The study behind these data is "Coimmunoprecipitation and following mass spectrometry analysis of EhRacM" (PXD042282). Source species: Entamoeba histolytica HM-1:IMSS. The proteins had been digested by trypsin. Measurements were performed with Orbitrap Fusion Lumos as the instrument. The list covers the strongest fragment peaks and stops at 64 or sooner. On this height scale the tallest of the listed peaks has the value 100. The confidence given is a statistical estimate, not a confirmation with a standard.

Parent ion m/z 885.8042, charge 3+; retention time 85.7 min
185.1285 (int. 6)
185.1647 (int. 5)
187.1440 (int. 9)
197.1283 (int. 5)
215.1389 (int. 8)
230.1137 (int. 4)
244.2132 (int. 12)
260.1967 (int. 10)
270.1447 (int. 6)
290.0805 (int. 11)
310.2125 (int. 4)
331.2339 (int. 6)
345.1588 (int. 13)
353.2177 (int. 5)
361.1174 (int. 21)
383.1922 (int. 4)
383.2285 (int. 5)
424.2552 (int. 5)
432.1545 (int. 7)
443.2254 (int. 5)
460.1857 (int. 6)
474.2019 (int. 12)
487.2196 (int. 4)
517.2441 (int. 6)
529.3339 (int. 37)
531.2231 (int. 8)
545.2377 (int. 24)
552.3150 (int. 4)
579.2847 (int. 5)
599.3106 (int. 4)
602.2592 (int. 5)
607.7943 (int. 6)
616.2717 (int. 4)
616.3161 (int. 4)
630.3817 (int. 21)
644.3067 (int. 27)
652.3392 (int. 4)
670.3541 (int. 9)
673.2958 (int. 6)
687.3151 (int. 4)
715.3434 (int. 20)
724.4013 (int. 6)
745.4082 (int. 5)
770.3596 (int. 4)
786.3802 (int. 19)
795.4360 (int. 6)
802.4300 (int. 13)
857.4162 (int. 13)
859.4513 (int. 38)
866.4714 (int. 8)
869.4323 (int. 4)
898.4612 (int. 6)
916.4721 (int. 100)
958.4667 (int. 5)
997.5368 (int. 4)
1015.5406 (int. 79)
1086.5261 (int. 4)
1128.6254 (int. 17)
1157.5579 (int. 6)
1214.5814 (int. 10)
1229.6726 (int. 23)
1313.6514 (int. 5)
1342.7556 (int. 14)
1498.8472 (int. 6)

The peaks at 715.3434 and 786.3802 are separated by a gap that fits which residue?
The step is 71.0368; alanine (A) has residue mass 71.0371 and matches it.

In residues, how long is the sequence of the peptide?
28 amino acid residues.

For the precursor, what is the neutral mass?
2654.391 Da, the result of (m/z minus 1.00728) times 3.

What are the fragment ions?
y2 +LK (260.1967); y3 +A (331.2339); y5 +PT (529.3339); y6 +T (630.3817); y7 +D (745.4082); y8 +G (802.4300); y9 +G (859.4513); y10 +G (916.4721); y11 +V (1015.5406); y12 +I (1128.6254); y13 +T (1229.6726); y14 +L (1342.7556); y16 +GV (1498.8472); b2 +AL (185.1285); b3 +C(cam) (345.1588); b4 +E (474.2019); b5 +A (545.2377); b6 +V (644.3067); b7 +A (715.3434); b8 +A (786.3802); b9 +A (857.4162); b10 +T (958.4667); b11 +Q (1086.5261); b12 +A (1157.5579); b13 +G (1214.5814); b14 +V (1313.6514); y10-H2O (898.4612); y11-H2O (997.5368); a5 (517.2441); a6 (616.3161); internal-LT-CO (187.1440); internal-LT-H2O (197.1283); internal-LT (215.1389); internal-TQ (230.1137); internal-PTA (270.1447); internal-C(cam)E (290.0805); internal-C(cam)EA (361.1174); internal-PTAL (383.2285); internal-C(cam)EAV (460.1857)

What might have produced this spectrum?
ALC(cam)EAVAAATQAGVLTIVGGGDTPTALK
Confidence: 99%
Alternatives: none found

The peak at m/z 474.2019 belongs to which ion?
Ion b4 is the peak at m/z 474.2019: the first 4 residues (ALCE), charge 1+.

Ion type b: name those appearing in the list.
b2, b3, b4, b5, b6, b7, b8, b9, b10, b11, b12, b13 and b14.